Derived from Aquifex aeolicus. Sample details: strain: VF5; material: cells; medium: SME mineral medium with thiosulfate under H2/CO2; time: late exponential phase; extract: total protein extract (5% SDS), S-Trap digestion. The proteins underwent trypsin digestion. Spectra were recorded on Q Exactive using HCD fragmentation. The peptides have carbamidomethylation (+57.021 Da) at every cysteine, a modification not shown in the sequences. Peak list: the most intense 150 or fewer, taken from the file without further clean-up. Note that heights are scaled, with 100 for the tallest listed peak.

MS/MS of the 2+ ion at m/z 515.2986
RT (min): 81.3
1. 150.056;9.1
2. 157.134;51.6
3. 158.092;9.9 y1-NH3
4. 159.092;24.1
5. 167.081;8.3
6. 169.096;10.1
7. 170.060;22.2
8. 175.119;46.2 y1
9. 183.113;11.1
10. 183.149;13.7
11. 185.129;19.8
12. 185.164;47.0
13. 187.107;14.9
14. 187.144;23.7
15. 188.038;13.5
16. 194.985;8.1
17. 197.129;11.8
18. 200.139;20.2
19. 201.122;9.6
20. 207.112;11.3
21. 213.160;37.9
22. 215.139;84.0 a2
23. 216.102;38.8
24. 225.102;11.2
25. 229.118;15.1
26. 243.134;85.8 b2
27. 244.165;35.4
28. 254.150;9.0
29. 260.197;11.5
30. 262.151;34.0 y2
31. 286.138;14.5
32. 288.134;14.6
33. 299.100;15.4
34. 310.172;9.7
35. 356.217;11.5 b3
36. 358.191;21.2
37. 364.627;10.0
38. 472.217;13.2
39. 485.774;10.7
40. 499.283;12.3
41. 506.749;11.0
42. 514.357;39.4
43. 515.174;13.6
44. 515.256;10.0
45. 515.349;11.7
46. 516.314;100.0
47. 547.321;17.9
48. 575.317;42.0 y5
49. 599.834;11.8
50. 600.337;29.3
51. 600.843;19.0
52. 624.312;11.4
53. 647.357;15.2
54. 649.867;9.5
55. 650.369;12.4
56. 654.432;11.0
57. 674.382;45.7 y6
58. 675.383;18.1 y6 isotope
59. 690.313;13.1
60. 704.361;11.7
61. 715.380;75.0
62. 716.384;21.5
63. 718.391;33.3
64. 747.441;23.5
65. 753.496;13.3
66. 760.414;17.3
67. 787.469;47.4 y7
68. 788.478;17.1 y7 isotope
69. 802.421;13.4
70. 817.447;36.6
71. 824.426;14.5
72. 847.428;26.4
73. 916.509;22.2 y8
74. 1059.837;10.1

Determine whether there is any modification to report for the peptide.
No, none.

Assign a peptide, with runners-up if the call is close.
  IEIVVVDSR: very high

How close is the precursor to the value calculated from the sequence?
Calc. m/z 515.3006, error -3.8 ppm.

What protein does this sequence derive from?
Potassium channel protein (aq_303, O66650), residues 154 to 162.

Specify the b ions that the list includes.
b2 and b3.